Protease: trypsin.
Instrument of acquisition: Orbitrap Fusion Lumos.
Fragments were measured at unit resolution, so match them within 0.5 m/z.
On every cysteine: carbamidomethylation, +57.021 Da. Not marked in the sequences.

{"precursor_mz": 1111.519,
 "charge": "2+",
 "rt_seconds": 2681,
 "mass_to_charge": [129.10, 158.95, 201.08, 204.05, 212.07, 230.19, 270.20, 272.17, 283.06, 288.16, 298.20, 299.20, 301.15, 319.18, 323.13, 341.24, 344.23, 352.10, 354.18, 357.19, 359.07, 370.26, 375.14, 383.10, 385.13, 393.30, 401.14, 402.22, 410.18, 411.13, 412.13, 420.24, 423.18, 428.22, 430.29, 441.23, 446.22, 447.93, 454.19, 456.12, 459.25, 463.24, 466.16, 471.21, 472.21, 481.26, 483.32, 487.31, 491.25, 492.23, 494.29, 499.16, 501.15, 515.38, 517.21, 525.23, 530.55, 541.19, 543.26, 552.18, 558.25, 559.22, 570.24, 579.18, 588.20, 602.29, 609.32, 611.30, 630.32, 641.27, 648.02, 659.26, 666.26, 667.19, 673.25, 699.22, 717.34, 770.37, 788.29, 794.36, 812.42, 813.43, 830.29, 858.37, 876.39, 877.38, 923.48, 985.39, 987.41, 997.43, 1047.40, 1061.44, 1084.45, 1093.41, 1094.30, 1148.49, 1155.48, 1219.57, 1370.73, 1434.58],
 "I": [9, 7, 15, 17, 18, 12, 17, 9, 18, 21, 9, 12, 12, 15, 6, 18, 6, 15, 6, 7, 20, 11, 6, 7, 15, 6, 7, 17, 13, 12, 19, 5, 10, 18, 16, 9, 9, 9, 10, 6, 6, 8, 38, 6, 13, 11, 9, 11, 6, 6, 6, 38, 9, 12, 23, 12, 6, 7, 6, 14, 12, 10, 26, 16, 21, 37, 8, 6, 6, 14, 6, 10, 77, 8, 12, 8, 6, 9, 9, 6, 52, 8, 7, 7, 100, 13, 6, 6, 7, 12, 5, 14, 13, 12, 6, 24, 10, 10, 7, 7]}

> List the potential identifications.
ASAESAAAESQASGQPISLM[+15.9949]DGK (prob. 99%)

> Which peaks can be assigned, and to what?
204.05 (y2); 319.18 (y3); 466.16 (y4); 579.18 (y5); 666.26 (y6); 876.39 (y8); 1061.44 (y10); 1148.49 (y11); 1219.57 (y12); 1434.58 (y14); 158.95 (b2); 230.19 (b3); 359.07 (b4); 446.22 (b5); 517.21 (b6); 588.20 (b7); 659.26 (b8); 788.29 (b9); 129.10 (y1-H2O); 858.37 (y8-H2O); 987.41 (y9-NH3); 923.48 (y19-H2O^2+); 212.07 (b3-H2O); 428.22 (b5-H2O); 499.16 (b6-H2O); 570.24 (b7-H2O); 641.27 (b8-H2O); 770.37 (b9-H2O); 985.39 (b11-H2O); 667.19 (y6 isotope); 877.38 (y8 isotope)

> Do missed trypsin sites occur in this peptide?
There are none.

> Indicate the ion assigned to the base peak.
The peak at m/z 876.39 belongs to y8, i.e. the last 8 residues (PISLMDGK), charge 1+.